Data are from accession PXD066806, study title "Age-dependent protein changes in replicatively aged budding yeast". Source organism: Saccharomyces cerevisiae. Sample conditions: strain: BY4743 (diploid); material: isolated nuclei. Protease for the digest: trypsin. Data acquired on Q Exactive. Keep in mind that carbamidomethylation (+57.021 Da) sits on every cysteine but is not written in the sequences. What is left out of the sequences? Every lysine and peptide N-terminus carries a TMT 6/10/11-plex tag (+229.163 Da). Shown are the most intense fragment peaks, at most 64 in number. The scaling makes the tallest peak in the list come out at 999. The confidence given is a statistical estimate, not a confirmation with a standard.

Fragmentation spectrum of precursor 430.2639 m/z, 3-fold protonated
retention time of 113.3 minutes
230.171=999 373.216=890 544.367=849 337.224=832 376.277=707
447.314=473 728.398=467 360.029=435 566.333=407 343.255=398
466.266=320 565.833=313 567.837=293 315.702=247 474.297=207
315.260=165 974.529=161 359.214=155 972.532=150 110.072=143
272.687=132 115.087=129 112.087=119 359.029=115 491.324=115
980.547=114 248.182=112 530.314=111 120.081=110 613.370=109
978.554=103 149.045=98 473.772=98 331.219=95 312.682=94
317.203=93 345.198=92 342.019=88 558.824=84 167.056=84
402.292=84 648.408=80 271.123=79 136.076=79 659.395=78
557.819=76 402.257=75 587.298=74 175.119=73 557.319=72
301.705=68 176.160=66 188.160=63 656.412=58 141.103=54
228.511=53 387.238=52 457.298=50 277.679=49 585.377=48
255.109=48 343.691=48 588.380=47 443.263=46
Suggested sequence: IMRDPAK - 0.99
PTMs: only the fixed ones; Molecular formula: C51[13C]8H103N13[15N]2O14S; Calculated monoisotopic mass: 1287.7739 Da; Precursor error: -3.1 ppm; Backbone bonds with an ion: 6 of 6; Organism: Saccharomyces cerevisiae; Neutral mass: 1287.770 Da
Ion assignments: 112.087 Imm-R-NH3, 230.171 tag ion, 272.687 y3++, 315.260 a1, 315.702 b3++, 343.255 b1, 373.216 b4++, 376.277 y1, 447.314 y2, 473.772 y6++, 474.297 b2, 544.367 y3, 613.370 b3-NH3, 659.395 y4, 728.398 b4-NH3